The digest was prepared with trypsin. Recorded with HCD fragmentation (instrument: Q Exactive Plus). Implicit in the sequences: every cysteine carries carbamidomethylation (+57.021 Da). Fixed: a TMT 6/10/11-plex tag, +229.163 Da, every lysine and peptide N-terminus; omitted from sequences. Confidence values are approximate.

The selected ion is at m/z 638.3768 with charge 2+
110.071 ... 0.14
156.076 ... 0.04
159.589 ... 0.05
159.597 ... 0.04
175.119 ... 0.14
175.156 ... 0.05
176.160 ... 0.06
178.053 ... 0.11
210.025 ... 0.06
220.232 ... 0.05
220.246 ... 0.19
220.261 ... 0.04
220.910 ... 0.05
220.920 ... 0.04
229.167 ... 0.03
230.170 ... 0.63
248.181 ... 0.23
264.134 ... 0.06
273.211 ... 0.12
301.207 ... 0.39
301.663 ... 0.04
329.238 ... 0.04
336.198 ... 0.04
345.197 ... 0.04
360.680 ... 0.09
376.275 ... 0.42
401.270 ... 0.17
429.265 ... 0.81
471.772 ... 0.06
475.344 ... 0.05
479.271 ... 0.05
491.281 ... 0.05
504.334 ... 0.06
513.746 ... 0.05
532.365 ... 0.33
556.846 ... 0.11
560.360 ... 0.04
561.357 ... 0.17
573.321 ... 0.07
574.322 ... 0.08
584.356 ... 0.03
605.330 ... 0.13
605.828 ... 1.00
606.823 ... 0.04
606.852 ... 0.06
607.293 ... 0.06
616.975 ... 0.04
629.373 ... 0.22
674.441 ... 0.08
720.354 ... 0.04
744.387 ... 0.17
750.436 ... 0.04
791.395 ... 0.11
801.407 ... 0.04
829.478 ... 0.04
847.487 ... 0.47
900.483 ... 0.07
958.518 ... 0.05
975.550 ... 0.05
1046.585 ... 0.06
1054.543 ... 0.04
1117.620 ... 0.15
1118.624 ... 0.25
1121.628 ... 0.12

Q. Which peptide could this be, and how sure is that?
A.
#1 AQPW(+31.99)GVK: good

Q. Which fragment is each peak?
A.
m/z 376.28: y1
m/z 475.34: y2
m/z 532.37: y3
m/z 750.44: y4
m/z 847.49: y5
m/z 975.55: y6
m/z 301.21: b1
m/z 429.27: b2
m/z 744.39: b4
m/z 801.41: b5
m/z 900.48: b6
m/z 958.52: y6-NH3
m/z 273.21: a1
m/z 401.27: a2
m/z 629.37: precursor-H2O(2+)
m/z 230.17: whole tag

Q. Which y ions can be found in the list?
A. y1, y2, y3, y4, y5 and y6.

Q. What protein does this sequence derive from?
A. 2-oxoacid ferredoxin oxidoreductase (DQK91_21480, A0A6P1ZBS4), residues 141 to 147 (shared; other genes: 1).

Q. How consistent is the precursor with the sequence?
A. That is an error of +0.1 ppm, since the calculated m/z is 638.3767.